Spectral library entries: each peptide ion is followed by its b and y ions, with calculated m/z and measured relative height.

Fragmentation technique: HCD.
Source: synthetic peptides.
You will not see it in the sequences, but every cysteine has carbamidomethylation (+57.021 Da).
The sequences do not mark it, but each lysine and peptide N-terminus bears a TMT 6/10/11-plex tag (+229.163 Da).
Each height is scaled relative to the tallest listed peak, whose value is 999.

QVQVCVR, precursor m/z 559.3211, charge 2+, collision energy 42
175.1190	879	y1
274.1874	160	y2
331.1761	10	y5++
358.2288	719	b1
434.2180	110	y3
457.2972	539	b2
533.2864	130	y4
585.3558	999	b3
661.3450	220	y5
684.4242	470	b4
760.4134	340	y6
844.4548	210	b5

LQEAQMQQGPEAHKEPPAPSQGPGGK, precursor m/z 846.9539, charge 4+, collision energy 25
294.1894	450	y4++
322.7001	180	y5++
343.2543	50	b1
376.2757	50	y1
386.7294	80	y6++
430.2454	20	y7++
433.2972	80	y2
471.3128	30	b2
478.7718	769	y8++
490.3187	130	y3
562.8167	30	y10++
587.3714	569	y4
600.3555	70	b3
611.3431	999	y11++
615.6843	70	y14+++
639.3633	70	y15+++
644.3929	629	y5
671.3926	70	b4
675.8644	10	y12++
679.0314	130	b14+++
714.7285	130	y17+++
722.0455	609	b15+++
733.7356	160	y18+++
754.3965	200	b16+++
772.4515	70	y6
776.4218	70	y19+++
786.7474	30	b17+++
799.4511	230	b5
810.4265	799	b18+++
819.1080	30	y20+++
839.4144	130	b13++
854.4933	160	y13++
859.4835	100	y7
862.7881	50	y21+++
871.7880	120	b20+++
905.4744	110	y22+++
914.4742	460	b21+++
923.0228	180	y14++
929.1534	20	y23+++
930.4916	130	b6
933.4814	480	b22+++
956.5363	380	y8
958.5413	100	y15++
965.8323	10	b23+++
984.8395	30	b24+++
1014.8538	20	y25+++
1018.0434	70	b14++
1023.0626	10	y16++
1027.5734	50	y9
1058.5502	90	b7
1071.5890	140	y17++
1082.5647	589	b15++
1100.0997	180	y18++
1124.6261	60	y10
1131.0911	20	b16++
1164.1290	40	y19++
1186.6088	100	b8
1215.1360	370	b18++
1221.6790	190	y11
1228.1583	10	y20++
1243.6302	80	b9
1293.6786	10	y21++
1307.1785	20	b20++
1371.2076	50	b21++
1399.7184	90	b22++
1469.7256	20	b11
1540.7627	20	b12

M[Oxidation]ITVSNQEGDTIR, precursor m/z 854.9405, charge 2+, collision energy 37
175.1190	569	y1
288.2030	130	y2
377.2056	280	b1
389.2507	999	y3
490.2897	80	b2
504.2776	40	y4
561.2991	390	y5
591.3373	100	b3
690.3417	50	y6
690.4058	60	b4
777.4378	50	b5
818.4003	70	y7
891.4807	40	b6
932.4432	120	y8
1019.4752	340	y9
1118.5437	340	y10
1148.5819	20	b8
1219.5913	370	y11
1320.6302	20	b10
1332.6754	280	y12

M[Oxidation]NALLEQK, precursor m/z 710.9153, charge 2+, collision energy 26
504.3343	999	y2
633.3769	999	y3
746.4610	999	y4
917.4964	999	b6

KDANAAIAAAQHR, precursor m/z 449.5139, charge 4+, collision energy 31
175.1190	60	y1
256.1404	30	y4++
291.6590	50	y5++
312.1779	30	y2
327.1775	80	y6++
351.7312	30	b2++
383.7196	10	y7++
387.2497	30	b3++
440.2365	90	y3
444.2712	250	b4++
479.7897	519	b5++
511.2736	180	y4
515.3083	999	b6++
571.8503	340	b7++
582.3107	240	y5
607.3689	180	b8++
642.8875	40	b9++
653.3478	320	y6
766.4318	70	y7

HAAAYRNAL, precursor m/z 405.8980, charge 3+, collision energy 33
132.1019	100	y1
184.1182	310	b1++
203.1390	10	y2
219.6367	270	b2++
255.1553	150	b3++
290.6739	20	b4++
367.2291	999	b1
438.2662	320	b2
450.2561	50	b6++
473.2831	70	y4
507.2776	130	b7++
509.3033	110	b3
542.7961	30	b8++
580.3405	50	b4
636.3464	210	y5
707.3835	350	y6
778.4206	120	y7
849.4577	20	y8

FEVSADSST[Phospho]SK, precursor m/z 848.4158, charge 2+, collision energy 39
376.2757	380	y1
377.2386	539	b1
463.3078	509	y2
506.2812	999	b2
605.3496	360	b3
692.3817	240	b4
763.4188	100	b5
878.4457	470	b6
965.4777	130	b7
1052.5098	30	b8

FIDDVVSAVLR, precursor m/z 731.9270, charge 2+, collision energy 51
175.1190	480	y1
288.2030	70	y2
377.2386	280	b1
387.2714	30	y3
458.3085	30	y4
490.3227	90	b2
545.3406	30	y5
605.3496	200	b3
644.4090	20	y6
720.3766	999	b4
743.4774	90	y7
819.4450	220	b5
858.5043	40	y8
918.5134	40	b6
1005.5454	20	b7

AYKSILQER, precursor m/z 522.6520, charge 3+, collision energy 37
175.1190	887	y1
301.2073	187	b1
304.1616	62	y2
411.2679	150	b3++
432.2201	75	y3
454.7839	500	b4++
464.2707	75	b2
511.3260	999	b5++
545.3042	137	y4
551.8427	100	y7++
567.8680	774	b6++
631.8973	475	b7++
633.3744	287	y8++
658.3882	87	y5
696.4186	487	b8++
745.4203	175	y6
821.5286	12	b3
908.5605	12	b4
1021.6447	12	b5
1134.7288	25	b6

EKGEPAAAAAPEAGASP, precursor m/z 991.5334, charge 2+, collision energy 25
203.1026	10	y2
402.1983	20	y5
606.8531	30	b8++
628.2937	280	y7
642.3716	80	b9++
677.8902	380	b10++
699.3308	60	y8
716.4707	10	b2
770.3679	20	y9
790.9379	190	b12++
826.4564	270	b13++
841.4050	10	y10
854.9672	250	b14++
890.4857	629	b15++
902.5347	70	b4
934.0017	999	b16++
1070.6246	30	b6
1080.5320	20	y13
1141.6617	40	b7
1212.6989	60	b8
1283.7360	100	b9
1354.7731	340	b10
1580.8684	20	b12

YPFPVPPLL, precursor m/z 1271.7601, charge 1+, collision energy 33
245.1860	10	y2
342.2387	130	y3
393.2336	539	b1
439.2915	999	y4
490.2863	90	b2
635.4127	40	y6
637.3547	539	b3
734.4075	130	b4
782.4811	20	y7
833.4759	679	b5
879.5339	40	y8
930.5287	30	b6

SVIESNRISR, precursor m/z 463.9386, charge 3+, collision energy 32
175.1190	400	y1
366.7092	999	y6++
375.2350	200	y3
416.2707	799	b2
529.3547	599	b3
608.3484	400	b9++
658.3973	599	b4